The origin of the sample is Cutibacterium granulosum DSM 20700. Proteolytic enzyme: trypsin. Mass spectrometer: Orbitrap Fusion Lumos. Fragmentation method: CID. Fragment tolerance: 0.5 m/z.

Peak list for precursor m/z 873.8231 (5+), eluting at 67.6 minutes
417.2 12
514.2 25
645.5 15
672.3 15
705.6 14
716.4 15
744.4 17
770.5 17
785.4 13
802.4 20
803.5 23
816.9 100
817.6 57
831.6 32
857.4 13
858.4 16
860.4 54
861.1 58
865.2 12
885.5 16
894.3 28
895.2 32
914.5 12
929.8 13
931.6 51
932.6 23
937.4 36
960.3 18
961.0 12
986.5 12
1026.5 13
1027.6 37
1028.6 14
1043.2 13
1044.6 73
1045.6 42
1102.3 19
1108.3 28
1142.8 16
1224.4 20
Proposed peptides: {"TTDVTGNIELPEGTEMVMPGDNTTMSVHLIHPVAMEEQLK": "60%"}
Peak identities: 1224.4 (y22^2); 816.9 (y22^3); 860.4 (y23^3); 417.2 (b4); 802.4 (b8); 931.6 (b9); 672.3 (b7-17); 785.4 (b8-17); 914.5 (b9-17); 1142.8 (b22-18^2); 1026.5 (b10-18 or y9-18); 1027.6 (b10-17 or y9-17); 1044.6 (y9 or b10); 932.6 (b9 isotope)